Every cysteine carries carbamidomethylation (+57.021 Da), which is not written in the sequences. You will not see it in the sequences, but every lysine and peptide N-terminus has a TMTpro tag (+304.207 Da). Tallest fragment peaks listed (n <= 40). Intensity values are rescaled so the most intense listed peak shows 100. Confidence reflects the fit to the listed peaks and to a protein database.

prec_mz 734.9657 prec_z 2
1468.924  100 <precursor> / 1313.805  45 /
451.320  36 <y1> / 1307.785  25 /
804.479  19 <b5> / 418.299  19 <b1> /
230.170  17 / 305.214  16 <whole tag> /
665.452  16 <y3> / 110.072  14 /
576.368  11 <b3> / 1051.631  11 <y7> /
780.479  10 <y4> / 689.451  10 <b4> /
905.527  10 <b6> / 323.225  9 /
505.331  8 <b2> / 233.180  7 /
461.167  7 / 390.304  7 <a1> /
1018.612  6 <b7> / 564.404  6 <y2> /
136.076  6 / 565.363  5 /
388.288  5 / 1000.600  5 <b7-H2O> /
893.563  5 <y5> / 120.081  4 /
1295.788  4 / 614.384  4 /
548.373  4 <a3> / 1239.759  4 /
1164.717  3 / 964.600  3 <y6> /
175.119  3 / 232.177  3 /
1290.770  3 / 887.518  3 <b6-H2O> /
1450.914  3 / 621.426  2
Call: LSAIDTIK
Estimated confidence: 50%
Other possibilities: LSALDTLK, 50%
The I/L forms fit the peaks equally well.
Neutral mass: 1467.917 Da

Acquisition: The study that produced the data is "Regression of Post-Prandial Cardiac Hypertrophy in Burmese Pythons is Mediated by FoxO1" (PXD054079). Sample source (organism): Python bivittatus. Sample details: material: heart ventricle tissue; mixed: pooled feeding timepoints (TMT multiplex). The proteins were cleaved with trypsin. Spectra from Q Exactive HF-X. Charge deconvolution was applied to those fragments whose charge was readable.